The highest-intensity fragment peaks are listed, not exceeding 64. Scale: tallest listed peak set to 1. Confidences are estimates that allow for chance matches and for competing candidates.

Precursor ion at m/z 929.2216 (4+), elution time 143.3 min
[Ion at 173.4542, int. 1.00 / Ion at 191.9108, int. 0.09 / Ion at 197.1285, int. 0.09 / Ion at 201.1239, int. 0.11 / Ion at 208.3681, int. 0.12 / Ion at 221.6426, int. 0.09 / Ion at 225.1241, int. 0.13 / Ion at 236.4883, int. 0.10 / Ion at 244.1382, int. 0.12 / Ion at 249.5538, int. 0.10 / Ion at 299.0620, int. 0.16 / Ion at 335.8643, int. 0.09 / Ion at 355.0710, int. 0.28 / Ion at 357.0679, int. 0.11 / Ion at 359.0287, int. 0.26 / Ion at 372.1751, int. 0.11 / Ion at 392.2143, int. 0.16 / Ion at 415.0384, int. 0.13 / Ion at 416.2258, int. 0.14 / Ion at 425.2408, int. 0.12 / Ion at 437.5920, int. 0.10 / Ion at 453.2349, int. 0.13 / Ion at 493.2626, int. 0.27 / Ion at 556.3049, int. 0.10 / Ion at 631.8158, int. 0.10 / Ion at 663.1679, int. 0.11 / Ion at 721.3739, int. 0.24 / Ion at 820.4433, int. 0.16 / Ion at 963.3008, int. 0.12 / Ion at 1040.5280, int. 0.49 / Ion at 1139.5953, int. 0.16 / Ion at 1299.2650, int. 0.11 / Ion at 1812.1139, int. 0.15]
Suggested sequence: ELEVESVDGYELGQEIKVDVLTEVGYVDITGTSK
Conf.: toss-up, 60%
Competing matches: none
Precursor neutral mass: 3712.857 Da
What each peak is:
y4 392.2143
y5 +T 493.2626
y7 +DI 721.3739
y8 +V 820.4433
y10 +GY 1040.5280
y11 +V 1139.5953
b3 +ELE 372.1751
b2-H2O 225.1241
b4-H2O 453.2349

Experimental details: Species of origin: Fusobacterium nucleatum subsp. nucleatum ATCC 23726. Recorded for this sample: strain: ATCC 23726; material: cells; genome: NZ_CP028109.1. The protease here was trypsin. Recorded with HCD fragmentation (instrument: Orbitrap Fusion).